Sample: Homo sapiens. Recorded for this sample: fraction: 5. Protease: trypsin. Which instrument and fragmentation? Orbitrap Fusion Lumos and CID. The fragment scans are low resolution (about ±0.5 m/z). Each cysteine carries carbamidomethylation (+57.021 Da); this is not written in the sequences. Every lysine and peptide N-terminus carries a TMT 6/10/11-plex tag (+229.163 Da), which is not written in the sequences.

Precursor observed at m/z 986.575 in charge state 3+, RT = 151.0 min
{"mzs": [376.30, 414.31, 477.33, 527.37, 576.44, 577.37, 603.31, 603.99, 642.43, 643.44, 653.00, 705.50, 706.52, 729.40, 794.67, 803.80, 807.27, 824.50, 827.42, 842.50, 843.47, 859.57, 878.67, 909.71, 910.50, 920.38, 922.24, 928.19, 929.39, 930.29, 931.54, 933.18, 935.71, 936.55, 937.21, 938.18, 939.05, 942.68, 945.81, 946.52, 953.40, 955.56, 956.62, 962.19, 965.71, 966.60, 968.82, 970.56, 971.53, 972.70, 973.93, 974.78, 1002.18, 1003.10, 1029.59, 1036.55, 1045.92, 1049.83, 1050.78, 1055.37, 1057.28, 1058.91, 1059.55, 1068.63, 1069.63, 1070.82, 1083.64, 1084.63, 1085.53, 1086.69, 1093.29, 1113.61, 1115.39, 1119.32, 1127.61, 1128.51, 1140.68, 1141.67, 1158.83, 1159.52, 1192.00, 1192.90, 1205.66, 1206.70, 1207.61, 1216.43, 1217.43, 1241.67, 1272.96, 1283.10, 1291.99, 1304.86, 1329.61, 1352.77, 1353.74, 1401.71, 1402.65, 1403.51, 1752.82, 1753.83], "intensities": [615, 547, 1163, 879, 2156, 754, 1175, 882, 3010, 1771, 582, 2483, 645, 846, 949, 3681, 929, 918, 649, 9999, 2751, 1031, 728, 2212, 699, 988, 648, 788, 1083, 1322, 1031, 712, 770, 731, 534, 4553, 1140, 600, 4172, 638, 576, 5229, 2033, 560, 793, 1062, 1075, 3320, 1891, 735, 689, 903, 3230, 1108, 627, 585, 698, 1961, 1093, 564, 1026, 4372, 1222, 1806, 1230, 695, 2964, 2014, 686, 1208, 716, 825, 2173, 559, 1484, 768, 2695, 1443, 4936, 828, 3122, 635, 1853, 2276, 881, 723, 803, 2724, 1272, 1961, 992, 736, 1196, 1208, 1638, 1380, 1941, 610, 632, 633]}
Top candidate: ALLDSLQLGPDSLTVHLIHEVTK - 99%
Modifications: only the fixed ones; Molecular formula: C128[13C]8H227N31[15N]2O39; Calculated mass: 2956.7003 Da; Share of listed intensity explained: 64%; Cleavages seen: 17 of 22; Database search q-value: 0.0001; From protein: Neutral alpha-glucosidase AB (GANAB, Q14697); Residues: 62-84; Protein's organism: Homo sapiens; Neutral mass: 2956.703 Da; Order not shown by the fragments: L6-Q7, P10-D11, S12-T14, I18-H19
Peak labels: 842.50 y5+ or b6+ | 955.56 y6+ | 1158.83 y19++ | 938.18 y15++ | 1058.91 b18++ or y17++ | 945.81 b16++ | 803.80 y12++ | 970.56 b7+ | 1002.18 b17++ | 1192.00 b20++ | 642.43 b4+ | 1083.64 b8+ | 1241.67 b21++ | 1140.68 b9+ | 705.50 y4+ | 909.71 y14++ | 1115.39 y18++ | 576.44 y3+ | 956.62 y6+ isotope | 1084.63 b8+ isotope | 1049.83 b18-H2O++ or y17-H2O++ | 971.53 b7+ isotope | 1205.66 y8+ | 1068.63 y7+ | 1127.61 b19++ | 1141.67 b9+ isotope | 1272.96 y21++ | 1069.63 y7+ isotope | 1352.77 b11+ | 1329.61 y22++ | 477.33 y2+ | 1291.99 b22++ | 824.50 b6-H2O+ or y5-H2O+ | 527.37 b3+ | 729.40 b5+ | 577.37 y3+ isotope | 1304.86 y9+ | 1216.43 y20++ | 827.42 b14++ | 706.52 y4+ isotope | 376.30 y1+ | 653.00 y9++ | 414.31 b2+